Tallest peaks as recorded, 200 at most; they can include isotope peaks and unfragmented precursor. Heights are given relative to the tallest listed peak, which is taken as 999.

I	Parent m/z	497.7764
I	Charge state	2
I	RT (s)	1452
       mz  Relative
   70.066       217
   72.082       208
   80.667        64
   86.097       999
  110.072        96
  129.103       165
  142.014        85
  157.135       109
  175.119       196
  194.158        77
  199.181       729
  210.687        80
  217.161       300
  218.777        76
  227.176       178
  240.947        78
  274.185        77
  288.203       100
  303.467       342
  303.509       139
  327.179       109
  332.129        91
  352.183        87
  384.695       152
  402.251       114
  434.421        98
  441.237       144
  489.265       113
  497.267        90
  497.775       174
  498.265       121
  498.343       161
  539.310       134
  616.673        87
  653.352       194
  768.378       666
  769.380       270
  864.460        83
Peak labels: 175.119 = y1, 274.185 = y2, 402.251 = y3, 539.310 = y4, 653.352 = y5, 327.179 = y5(2+), 768.378 = y6, 384.695 = y6(2+), 441.237 = y7(2+), 227.176 = b2, 352.183 = b6-H2O(2+), 199.181 = a2, 489.265 = p-NH3(2+), 497.775 = p(2+), 72.082 = immonium V, 86.097 = immonium L/I, 110.072 = immonium H, 769.380 = y6 M+1
Suggested sequence: LIDNHQVR (confident, 99%)
Formula: C42H71N15O13
Precursor mass error: +2.7 ppm
Explained intensity: 64%
Protein: GH22341p (Dmel\CG13603, Q9VCF1)
Residues the ladder does not order: none

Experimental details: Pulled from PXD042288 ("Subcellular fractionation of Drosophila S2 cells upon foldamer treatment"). The biological material was derived from Drosophila melanogaster. Conditions of this sample: material: cultured cells; medium: Schneider's Drosophila medium; time: 48 h. The peptides result from digestion with trypsin. Instrument: Q Exactive HF; fragmentation: HCD.